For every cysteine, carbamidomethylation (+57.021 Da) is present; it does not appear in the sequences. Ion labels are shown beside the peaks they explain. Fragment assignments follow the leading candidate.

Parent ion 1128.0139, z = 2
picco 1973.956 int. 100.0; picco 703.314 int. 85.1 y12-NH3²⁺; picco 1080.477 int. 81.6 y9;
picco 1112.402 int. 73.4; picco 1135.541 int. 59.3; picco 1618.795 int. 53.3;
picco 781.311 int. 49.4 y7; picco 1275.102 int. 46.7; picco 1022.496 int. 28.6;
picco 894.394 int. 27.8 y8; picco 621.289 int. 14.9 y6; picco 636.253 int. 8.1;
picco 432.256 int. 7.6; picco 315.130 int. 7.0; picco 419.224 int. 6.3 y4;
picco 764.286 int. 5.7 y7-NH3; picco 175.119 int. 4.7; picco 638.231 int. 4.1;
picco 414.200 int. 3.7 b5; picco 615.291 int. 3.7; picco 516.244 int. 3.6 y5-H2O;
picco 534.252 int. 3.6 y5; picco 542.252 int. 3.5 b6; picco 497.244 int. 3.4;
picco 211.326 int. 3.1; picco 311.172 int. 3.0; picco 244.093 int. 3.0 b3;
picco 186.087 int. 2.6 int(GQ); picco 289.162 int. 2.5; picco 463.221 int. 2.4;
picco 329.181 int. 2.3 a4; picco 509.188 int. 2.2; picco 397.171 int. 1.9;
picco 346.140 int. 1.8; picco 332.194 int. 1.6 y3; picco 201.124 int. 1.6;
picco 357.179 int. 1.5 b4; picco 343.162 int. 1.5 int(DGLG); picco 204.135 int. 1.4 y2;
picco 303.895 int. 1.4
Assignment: ADGLGQFGSGWVWLCSDSQGK (99%)
Modifications: only the fixed ones
Elemental formula: C99H143N27O32S
Mass error: +0.9 ppm
Bonds covered: 12 of 20
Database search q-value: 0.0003
Order taken from the database: A1-G3, F7-V12, G20-K21

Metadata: Source organism: Polytomella sp. SAG 198.80. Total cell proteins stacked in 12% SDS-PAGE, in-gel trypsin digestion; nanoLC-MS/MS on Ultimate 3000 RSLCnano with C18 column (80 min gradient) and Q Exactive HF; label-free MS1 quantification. The protease here was trypsin. Instrument: Q Exactive HF.